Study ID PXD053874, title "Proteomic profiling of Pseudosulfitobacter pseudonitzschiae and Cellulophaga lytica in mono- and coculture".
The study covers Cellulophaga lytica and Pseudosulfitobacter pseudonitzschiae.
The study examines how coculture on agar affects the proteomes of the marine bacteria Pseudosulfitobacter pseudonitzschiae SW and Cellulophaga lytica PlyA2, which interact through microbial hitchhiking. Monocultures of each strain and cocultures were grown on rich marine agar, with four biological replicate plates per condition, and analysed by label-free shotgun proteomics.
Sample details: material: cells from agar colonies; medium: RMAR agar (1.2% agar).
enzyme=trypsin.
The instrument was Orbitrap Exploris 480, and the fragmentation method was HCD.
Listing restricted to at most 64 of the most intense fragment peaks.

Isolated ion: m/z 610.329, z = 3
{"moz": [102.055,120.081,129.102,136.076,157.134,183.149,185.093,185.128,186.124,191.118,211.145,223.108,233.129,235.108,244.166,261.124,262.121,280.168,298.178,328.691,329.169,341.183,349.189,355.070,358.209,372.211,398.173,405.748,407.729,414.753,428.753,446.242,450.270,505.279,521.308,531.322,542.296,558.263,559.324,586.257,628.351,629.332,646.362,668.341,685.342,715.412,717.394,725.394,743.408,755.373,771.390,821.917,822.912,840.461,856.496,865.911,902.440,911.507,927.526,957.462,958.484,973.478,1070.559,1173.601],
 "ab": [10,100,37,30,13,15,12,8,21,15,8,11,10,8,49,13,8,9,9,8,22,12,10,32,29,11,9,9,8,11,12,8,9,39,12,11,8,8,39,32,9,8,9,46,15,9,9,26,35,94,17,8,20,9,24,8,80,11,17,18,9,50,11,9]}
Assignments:
244.166	y2
358.209	y3
505.279	y4
668.341	y5
755.373	y6
902.440	y7
973.478	y8
1173.601	y10
186.124	b2
349.189	b3
446.242	b4
559.324	b5
280.168	b5++
328.691	b6++
743.408	b7
372.211	b7++
856.496	b8
428.753	b8++
927.526	b9
129.102	y1-H2O
341.183	y3-NH3
542.296	b5-NH3
725.394	b7-H2O
715.412	a7
157.134	internal-IA-CO
183.149	internal-PI-CO
185.093	internal-PS
185.128	internal-IA
211.145	internal-PI
233.129	internal-YP-CO
235.108	internal-FS
261.124	internal-YP
262.121	internal-FN
298.178	internal-IPS
398.173	internal-FSY
120.081	Imm-F
136.076	Imm-Y
Matches: {"GKYPIPSIAFSYFNPK": 0.99}
PTMs: none
Theoretical neutral mass: 1827.9560 Da
Backbone bonds with an ion: 13 of 15
From protein: Aerotolerance-related exported protein (Celly_1145, F0RFM5)
Location: 368-383
Organism: Cellulophaga lytica
Residues whose order the peaks leave open: G1-K2, P15-K16